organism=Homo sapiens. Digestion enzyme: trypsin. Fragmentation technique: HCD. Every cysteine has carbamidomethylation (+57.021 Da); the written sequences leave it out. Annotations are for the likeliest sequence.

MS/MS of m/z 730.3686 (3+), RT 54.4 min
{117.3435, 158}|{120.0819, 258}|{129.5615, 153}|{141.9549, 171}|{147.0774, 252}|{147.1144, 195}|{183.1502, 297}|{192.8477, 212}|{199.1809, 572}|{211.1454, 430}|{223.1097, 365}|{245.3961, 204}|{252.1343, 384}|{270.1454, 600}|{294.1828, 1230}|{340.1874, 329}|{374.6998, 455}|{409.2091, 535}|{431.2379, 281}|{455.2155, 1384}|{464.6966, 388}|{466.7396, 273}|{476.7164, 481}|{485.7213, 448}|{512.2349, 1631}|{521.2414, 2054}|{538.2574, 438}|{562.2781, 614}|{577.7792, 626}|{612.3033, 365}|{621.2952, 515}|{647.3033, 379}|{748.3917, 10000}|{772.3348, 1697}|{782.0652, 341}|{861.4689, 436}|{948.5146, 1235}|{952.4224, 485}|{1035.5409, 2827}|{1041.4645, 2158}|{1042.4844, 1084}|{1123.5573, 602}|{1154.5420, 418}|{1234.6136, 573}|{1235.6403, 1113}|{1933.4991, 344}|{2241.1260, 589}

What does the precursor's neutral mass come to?
The m/z less the proton mass (1.00728), all multiplied by 3, is 2188.084 Da.

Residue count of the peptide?
Number of residues: 20.

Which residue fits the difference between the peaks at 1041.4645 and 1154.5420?
Gap: 113.0775 | Match: leucine or isoleucine (L/I) | Residue mass: 113.0841

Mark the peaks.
{"147.11": "y1 +K", "294.18": "y2 +F", "409.21": "y3 +D", "538.26": "y4 +E", "748.39": "y6 +PL", "374.70": "y6^2+", "861.47": "y7 +L", "431.24": "y7^2+", "948.51": "y8 +S", "1035.54": "y9 +S", "772.33": "b7", "485.72": "b9^2+ +PT", "1041.46": "b10 +A", "521.24": "b10^2+", "1154.54": "b11 +L", "577.78": "b11^2+", "621.30": "b12^2+ +S", "952.42": "b9-H2O", "476.72": "b9-H2O^2+", "512.23": "b10-H2O^2+", "612.30": "b12-H2O^2+", "183.15": "LP-CO internal", "211.15": "LP internal", "252.13": "PTA-H2O internal", "270.15": "PTA internal", "340.19": "PLE internal", "455.22": "PLED internal", "120.08": "F immonium"}

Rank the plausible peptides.
#1 GTSEHM(ox)LPTALSSLPLEDFK (prob. 99%)

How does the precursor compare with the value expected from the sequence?
Calculated m/z: 730.3647; error: +5.4 ppm.

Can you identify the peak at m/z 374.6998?
That peak, m/z 374.6998, is y6^2+: the last 6 residues (PLEDFK), charge 2+.

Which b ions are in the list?
b7, b9, b10, b11 and b12.